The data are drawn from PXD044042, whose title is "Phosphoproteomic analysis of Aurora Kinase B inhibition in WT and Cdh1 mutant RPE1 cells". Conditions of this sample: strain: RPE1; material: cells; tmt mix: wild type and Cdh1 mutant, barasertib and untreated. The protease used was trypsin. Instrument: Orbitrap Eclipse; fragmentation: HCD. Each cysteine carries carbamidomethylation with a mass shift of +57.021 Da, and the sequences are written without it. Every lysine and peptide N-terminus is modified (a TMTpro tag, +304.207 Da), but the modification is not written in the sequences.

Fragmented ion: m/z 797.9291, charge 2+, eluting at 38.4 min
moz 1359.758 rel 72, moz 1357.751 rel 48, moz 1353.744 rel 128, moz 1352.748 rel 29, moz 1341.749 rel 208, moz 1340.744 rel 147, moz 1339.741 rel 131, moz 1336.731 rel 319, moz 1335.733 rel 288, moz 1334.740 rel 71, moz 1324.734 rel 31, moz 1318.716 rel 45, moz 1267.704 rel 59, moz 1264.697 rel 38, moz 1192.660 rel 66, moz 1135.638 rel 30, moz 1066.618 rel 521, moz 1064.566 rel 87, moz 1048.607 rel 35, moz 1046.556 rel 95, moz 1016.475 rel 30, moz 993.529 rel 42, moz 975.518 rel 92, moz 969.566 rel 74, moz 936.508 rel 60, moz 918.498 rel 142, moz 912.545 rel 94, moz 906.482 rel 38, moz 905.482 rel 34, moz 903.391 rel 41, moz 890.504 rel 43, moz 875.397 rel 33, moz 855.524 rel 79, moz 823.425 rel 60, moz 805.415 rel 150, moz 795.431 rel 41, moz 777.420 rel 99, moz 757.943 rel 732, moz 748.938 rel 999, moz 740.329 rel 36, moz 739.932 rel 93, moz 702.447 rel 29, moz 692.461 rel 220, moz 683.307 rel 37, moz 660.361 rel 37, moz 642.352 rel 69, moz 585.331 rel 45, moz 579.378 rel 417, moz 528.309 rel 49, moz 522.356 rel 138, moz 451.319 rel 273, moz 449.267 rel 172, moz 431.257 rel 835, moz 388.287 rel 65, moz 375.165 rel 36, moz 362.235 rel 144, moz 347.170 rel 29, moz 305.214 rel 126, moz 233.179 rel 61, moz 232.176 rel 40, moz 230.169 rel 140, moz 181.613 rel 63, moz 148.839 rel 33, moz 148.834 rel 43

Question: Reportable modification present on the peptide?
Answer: Yes. Mods: phosphorylation on S2.

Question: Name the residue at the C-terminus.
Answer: K, lysine.

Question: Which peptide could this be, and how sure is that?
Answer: GS[Phospho]PGGYLGAK [confident, 99%]

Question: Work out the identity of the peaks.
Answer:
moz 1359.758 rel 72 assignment ?, moz 1357.751 rel 48 assignment ?, moz 1353.744 rel 128 assignment ?, moz 1352.748 rel 29 assignment ?, moz 1341.749 rel 208 assignment ?, moz 1340.744 rel 147 assignment ?, moz 1339.741 rel 131 assignment ?, moz 1336.731 rel 319 assignment ?, moz 1335.733 rel 288 assignment ?, moz 1334.740 rel 71 assignment ?, moz 1324.734 rel 31 assignment ?, moz 1318.716 rel 45 assignment ?, moz 1267.704 rel 59 assignment ?, moz 1264.697 rel 38 assignment ?, moz 1192.660 rel 66 assignment ?, moz 1135.638 rel 30 assignment y9-H3PO4, moz 1066.618 rel 521 assignment y8, moz 1064.566 rel 87 assignment ?, moz 1048.607 rel 35 assignment ?, moz 1046.556 rel 95 assignment b9-H3PO4, moz 1016.475 rel 30 assignment b7, moz 993.529 rel 42 assignment ?, moz 975.518 rel 92 assignment b8-H3PO4, moz 969.566 rel 74 assignment y7, moz 936.508 rel 60 assignment ?, moz 918.498 rel 142 assignment b7-H3PO4, moz 912.545 rel 94 assignment y6, moz 906.482 rel 38 assignment ?, moz 905.482 rel 34 assignment ?, moz 903.391 rel 41 assignment b6, moz 890.504 rel 43 assignment ?, moz 875.397 rel 33 assignment a6, moz 855.524 rel 79 assignment y5, moz 823.425 rel 60 assignment ?, moz 805.415 rel 150 assignment b6-H3PO4, moz 795.431 rel 41 assignment ?, moz 777.420 rel 99 assignment ?, moz 757.943 rel 732 assignment ?, moz 748.938 rel 999 assignment prec-H3PO4^2, moz 740.329 rel 36 assignment b5, moz 739.932 rel 93 assignment ?, moz 702.447 rel 29 assignment ?, moz 692.461 rel 220 assignment y4, moz 683.307 rel 37 assignment b4, moz 660.361 rel 37 assignment ?, moz 642.352 rel 69 assignment b5-H3PO4, moz 585.331 rel 45 assignment b4-H3PO4, moz 579.378 rel 417 assignment y3, moz 528.309 rel 49 assignment b3-H3PO4, moz 522.356 rel 138 assignment y2, moz 451.319 rel 273 assignment y1, moz 449.267 rel 172 assignment ?, moz 431.257 rel 835 assignment b2-H3PO4, moz 388.287 rel 65 assignment ?, moz 375.165 rel 36 assignment int. PGGY, moz 362.235 rel 144 assignment b1, moz 347.170 rel 29 assignment ?, moz 305.214 rel 126 assignment intact tag, moz 233.179 rel 61 assignment ?, moz 232.176 rel 40 assignment ?, moz 230.169 rel 140 assignment ?, moz 181.613 rel 63 assignment ?, moz 148.839 rel 33 assignment ?, moz 148.834 rel 43 assignment ?